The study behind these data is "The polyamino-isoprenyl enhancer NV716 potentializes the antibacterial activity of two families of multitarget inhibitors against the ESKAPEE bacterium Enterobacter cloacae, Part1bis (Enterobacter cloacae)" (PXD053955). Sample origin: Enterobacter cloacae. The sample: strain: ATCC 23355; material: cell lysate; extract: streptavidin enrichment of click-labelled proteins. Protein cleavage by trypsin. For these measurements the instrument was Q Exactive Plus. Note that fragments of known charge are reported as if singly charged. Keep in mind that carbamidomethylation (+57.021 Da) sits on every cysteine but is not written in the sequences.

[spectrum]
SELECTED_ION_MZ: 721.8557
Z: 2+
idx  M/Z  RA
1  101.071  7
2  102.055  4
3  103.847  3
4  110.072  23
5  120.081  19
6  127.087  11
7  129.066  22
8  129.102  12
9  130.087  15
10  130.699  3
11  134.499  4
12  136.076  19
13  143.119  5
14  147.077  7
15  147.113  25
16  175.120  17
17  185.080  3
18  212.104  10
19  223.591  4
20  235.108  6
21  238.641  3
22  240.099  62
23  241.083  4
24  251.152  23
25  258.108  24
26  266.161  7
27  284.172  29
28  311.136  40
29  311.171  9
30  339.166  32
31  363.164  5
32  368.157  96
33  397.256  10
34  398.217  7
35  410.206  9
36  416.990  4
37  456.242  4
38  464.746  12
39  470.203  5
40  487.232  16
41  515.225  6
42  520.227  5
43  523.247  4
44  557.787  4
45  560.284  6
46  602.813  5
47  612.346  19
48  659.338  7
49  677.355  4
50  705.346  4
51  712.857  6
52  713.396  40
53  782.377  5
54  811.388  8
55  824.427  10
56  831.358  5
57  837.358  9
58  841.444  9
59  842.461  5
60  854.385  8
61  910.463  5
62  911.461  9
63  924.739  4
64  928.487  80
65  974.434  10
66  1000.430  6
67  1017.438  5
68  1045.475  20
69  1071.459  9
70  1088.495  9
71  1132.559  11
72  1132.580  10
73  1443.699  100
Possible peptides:
1. [Gln->pyro-Glu]-QQAGFSQTSQIHK - 99%
PTMs: cyclisation to pyroglutamate on the N-terminus
Monoisotopic mass: 1441.6950 Da
Precursor error: +1.3 ppm
Explained intensity: 59%
Bond coverage: 9 of 12
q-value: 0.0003
Order taken from the database: Q1-Q2, S6-Q7, S9-Q10
Peaks accounted for: 368.157 (b_4) | 928.487 (y_8) | 240.099 (b_2) | 713.396 (y_6) | 311.136 (b_3) | 284.172 (y_2) | 147.113 (y_1) | 110.072 (immonium H) | 251.152 (IH internal) | 129.066 (AG internal) | 612.346 (y_5) | 120.081 (immonium F) | 487.232 (a_5) | 130.087 (y_1-NH3) | 464.746 (y_8^2) | 129.102 (y_1-H2O) | 397.256 (y_3) | 212.104 (a_2) | 824.427 (y_7-NH3) | 1132.580 (y_10) | 911.461 (y_8-NH3) | 266.161 (y_2-H2O) | 101.071 (immonium Q) | 515.225 (b_5) | 712.857 (parent-H2O^2) | 235.108 (FS internal) | 831.358 (b_8) | 363.164 (FSQ internal) | 557.787 (y_10-H2O^2)